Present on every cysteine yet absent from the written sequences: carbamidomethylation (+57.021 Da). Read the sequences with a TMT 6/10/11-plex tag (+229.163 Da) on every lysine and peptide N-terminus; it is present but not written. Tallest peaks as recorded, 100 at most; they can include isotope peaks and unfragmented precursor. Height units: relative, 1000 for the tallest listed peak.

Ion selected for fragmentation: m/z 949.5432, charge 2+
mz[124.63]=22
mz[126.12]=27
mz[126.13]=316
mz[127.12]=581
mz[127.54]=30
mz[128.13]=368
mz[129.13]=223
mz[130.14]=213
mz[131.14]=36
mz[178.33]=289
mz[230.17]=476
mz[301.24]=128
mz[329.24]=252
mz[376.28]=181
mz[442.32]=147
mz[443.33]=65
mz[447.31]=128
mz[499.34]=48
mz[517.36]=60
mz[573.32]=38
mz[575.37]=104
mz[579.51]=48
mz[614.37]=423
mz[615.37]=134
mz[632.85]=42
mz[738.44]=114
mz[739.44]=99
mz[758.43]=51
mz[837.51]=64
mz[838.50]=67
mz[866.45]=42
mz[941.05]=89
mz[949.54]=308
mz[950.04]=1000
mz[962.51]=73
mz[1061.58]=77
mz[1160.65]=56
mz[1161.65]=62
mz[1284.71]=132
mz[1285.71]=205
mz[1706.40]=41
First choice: VIGN(+0.98)GSFGVVYQAK
Est. probability: 99%
PTMs: deamidation on N4; Formula: C82[13C]8H142N18[15N]2O24; Calculated monoisotopic mass: 1897.0715 Da; Explained intensity: 70%; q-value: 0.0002; Protein: Glycogen synthase kinase-3 beta (GSK3B, P49841); Position in protein: 61-74; Organism: Homo sapiens; Observed mass: 1897.072 Da; Residues the ladder does not order: G5-S6, F7-G8
Labelled peaks: 126.12 reporter ion, 126.13 reporter ion, 127.12 reporter ion, 128.13 reporter ion, 129.13 reporter ion, 130.14 reporter ion, 131.14 reporter ion, 230.17 whole tag, 301.24 a1, 329.24 b1, 376.28 y1, 442.32 b2, 443.33 b2 isotope, 447.31 y2, 499.34 b3, 575.37 y3, 614.37 b4, 615.37 b4 isotope, 738.44 y4, 739.44 y4 isotope, 758.43 b6, 837.51 y5, 962.51 b8, 1061.58 b9, 1160.65 b10, 1161.65 b10 isotope, 1284.71 y10, 1285.71 y10 isotope

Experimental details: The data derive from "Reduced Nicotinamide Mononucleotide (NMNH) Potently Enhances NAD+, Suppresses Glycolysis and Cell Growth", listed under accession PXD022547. The sample was taken from Homo sapiens. The sample: material: cultured cells. The protease here was trypsin. The fragmentation method was HCD, and the measurements were made on Orbitrap Fusion Lumos.